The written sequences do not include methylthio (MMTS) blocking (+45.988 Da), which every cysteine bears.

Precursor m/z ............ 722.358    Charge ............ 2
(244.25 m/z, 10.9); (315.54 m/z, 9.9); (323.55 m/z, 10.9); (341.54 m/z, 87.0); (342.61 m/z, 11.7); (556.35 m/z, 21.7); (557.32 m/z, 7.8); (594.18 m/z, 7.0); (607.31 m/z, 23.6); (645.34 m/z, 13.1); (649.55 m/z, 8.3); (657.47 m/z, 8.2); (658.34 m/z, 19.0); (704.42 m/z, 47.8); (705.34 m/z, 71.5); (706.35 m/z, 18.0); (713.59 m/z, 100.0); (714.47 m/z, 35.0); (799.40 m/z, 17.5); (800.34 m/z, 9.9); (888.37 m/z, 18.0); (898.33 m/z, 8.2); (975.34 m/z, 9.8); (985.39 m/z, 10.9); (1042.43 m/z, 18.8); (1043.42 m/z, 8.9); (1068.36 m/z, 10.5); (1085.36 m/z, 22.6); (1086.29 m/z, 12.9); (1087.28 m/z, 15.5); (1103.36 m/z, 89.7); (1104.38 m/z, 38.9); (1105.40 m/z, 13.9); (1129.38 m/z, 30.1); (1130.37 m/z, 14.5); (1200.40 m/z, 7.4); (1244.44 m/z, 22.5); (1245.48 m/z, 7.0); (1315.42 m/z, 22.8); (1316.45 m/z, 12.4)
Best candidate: KADSGSVNESQPPK
Estimated confidence: confident, 99%
Runners-up: -
Modified residues: none
Elemental formula: C59H98N18O24
Intensity explained: 59%
Bonds covered: 11 of 13
Source protein: Ribosome-binding protein 1 (BEMITA_LOCUS13219, A0A9P0F936)
Residues: 231-244
Organism: Bemisia tabaci
Neutral mass: 1442.701 Da
Identified fragments:
(244.25 m/z, 10.9) <y2>; (315.54 m/z, 9.9) <?>; (323.55 m/z, 10.9) <?>; (341.54 m/z, 87.0) <?>; (342.61 m/z, 11.7) <?>; (556.35 m/z, 21.7) <y5>; (557.32 m/z, 7.8) <y5 iso1>; (594.18 m/z, 7.0) <?>; (607.31 m/z, 23.6) <?>; (645.34 m/z, 13.1) <b7>; (649.55 m/z, 8.3) <?>; (657.47 m/z, 8.2) <?>; (658.34 m/z, 19.0) <y13++>; (704.42 m/z, 47.8) <?>; (705.34 m/z, 71.5) <?>; (706.35 m/z, 18.0) <?>; (713.59 m/z, 100.0) <parent-H2O++>; (714.47 m/z, 35.0) <?>; (799.40 m/z, 17.5) <y7>; (800.34 m/z, 9.9) <y7 iso1>; (888.37 m/z, 18.0) <b9>; (898.33 m/z, 8.2) <y8>; (975.34 m/z, 9.8) <b10>; (985.39 m/z, 10.9) <y9>; (1042.43 m/z, 18.8) <y10>; (1043.42 m/z, 8.9) <y10 iso1>; (1068.36 m/z, 10.5) <?>; (1085.36 m/z, 22.6) <b11-H2O>; (1086.29 m/z, 12.9) <b11-H2O iso1>; (1087.28 m/z, 15.5) <?>; (1103.36 m/z, 89.7) <b11>; (1104.38 m/z, 38.9) <b11 iso1>; (1105.40 m/z, 13.9) <?>; (1129.38 m/z, 30.1) <y11>; (1130.37 m/z, 14.5) <y11 iso1>; (1200.40 m/z, 7.4) <b12>; (1244.44 m/z, 22.5) <y12>; (1245.48 m/z, 7.0) <y12 iso1>; (1315.42 m/z, 22.8) <y13>; (1316.45 m/z, 12.4) <y13 iso1>

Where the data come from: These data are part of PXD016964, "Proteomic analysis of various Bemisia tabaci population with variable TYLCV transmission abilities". Derived from Bemisia tabaci. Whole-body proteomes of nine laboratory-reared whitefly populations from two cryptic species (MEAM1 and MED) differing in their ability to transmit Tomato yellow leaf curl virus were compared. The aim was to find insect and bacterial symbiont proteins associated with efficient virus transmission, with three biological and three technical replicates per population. Experimental condition: material: whole adult insects; medium: cotton seedlings. Enzyme: trypsin. Source instrument: LTQ Orbitrap Velos. Fragment masses are of low resolution, good to about 0.5 m/z.